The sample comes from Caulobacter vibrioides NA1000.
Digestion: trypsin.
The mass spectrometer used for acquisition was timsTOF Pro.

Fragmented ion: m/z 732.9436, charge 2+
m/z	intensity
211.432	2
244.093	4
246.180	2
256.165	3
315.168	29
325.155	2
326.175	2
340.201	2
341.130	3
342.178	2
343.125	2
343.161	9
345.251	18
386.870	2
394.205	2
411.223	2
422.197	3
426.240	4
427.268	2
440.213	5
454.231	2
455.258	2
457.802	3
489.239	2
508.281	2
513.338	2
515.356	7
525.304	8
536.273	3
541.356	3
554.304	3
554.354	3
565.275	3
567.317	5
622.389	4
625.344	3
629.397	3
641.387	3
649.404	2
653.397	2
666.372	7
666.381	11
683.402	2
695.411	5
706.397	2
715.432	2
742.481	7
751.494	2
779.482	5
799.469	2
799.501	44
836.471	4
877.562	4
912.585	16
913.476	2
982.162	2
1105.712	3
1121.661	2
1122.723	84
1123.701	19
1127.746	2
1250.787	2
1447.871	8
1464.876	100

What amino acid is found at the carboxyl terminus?
Lysine, K.

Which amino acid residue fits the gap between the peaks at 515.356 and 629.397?
It works out to 114.041, which fits asparagine (N) (residue mass 114.043).

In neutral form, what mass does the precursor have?
Multiplying (m/z − 1.00728) by 2 gives a neutral mass of 1463.873 Da.

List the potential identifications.
VN(deam)GAPLLGLNGIVVK
ID confidence: 98%

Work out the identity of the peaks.
1464.876 (precursor), 1122.723 (y11), 799.501 (y8), 315.168 (a4), 345.251 (y3), 912.585 (y9), 666.381 (b7), 343.161 (b4), 742.481 (y7), 515.356 (y5), 440.213 (b5), 244.093 (N(deam)GA internal), 536.273 (b6-NH3), 629.397 (y6), 513.338 (y10++), 683.402 (y14++), 246.180 (y2), 1250.787 (y13), 342.178 (GLNG internal)

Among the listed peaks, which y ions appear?
y2, y3, y5, y6, y7, y8, y9, y10, y11, y13 and y14.

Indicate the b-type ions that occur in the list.
b4, b5 and b7.

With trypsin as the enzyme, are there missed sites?
None.

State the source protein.
Phosphate acyltransferase (plsX, Q9A8I5), residues 286 to 300.